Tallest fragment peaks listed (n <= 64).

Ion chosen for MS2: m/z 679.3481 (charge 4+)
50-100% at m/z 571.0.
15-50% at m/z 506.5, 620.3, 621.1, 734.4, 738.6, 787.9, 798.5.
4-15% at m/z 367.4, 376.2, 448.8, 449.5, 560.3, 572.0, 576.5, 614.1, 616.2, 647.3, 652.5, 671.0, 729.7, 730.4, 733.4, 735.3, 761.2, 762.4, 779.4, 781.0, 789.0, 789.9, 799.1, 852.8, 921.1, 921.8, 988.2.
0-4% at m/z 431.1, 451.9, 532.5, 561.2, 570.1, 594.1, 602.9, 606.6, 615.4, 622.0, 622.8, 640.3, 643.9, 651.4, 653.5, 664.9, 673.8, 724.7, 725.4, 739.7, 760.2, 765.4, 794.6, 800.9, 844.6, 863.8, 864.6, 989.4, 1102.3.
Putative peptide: TSQNSELNNMQDLVEDYK(+229.16)K(+229.16)
Estimated confidence: 99%
Runners-up: none
Modifications: a TMT 6/10/11-plex tag on K18 and a TMT 6/10/11-plex tag on K19
Formula: C109[13C]8H190N28[15N]2O41S
Calculated monoisotopic mass: 2713.3635 Da
Precursor mass error: -0.1 ppm
Share of listed intensity explained: 61%
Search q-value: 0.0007
Protein match: Keratin, type II cytoskeletal 2 epidermal (KRT2, P35908)
Species: Homo sapiens
Order taken from the database: T1-N4, S5-E6, N9-M10, D12-L13
Fragment annotation: y2^2 367.4, y1 376.2, b4 431.1, y3^2 448.8, y4^2 506.5, b10^2 560.3, y5^2 571.0, y6^2 620.3, b6 647.3, y12^3 652.5, y2 733.4, y8^2 734.4, b13^2 738.6, b7 760.2, b14^2 787.9, y9-NH3^2 or y9-H2O^2 789.9, y9^2 798.5, y11^2 921.1

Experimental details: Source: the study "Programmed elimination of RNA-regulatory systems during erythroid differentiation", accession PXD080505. Species listed for the study: Homo sapiens and Mus musculus. The study asks how the CTLH (GID) ubiquitin ligase complex, directed by YPEL5, eliminates RNA-regulatory proteins during late erythropoiesis. These runs are the 12 basic reversed-phase fractions of one TMT-multiplexed proteomics experiment on sorted blood reticulocytes, apparently comparing mice deficient in UBE2H or MAEA (CTLH pathway components) with controls. The sample: material: sorted blood reticulocytes; method: TMT multiplexed, SPS-MS3 with FAIMS; fraction: BPRP fraction 09. Digest: trypsin. Note that fragmentation was by CID. Low-resolution MS/MS; allow 0.5 m/z on fragment masses.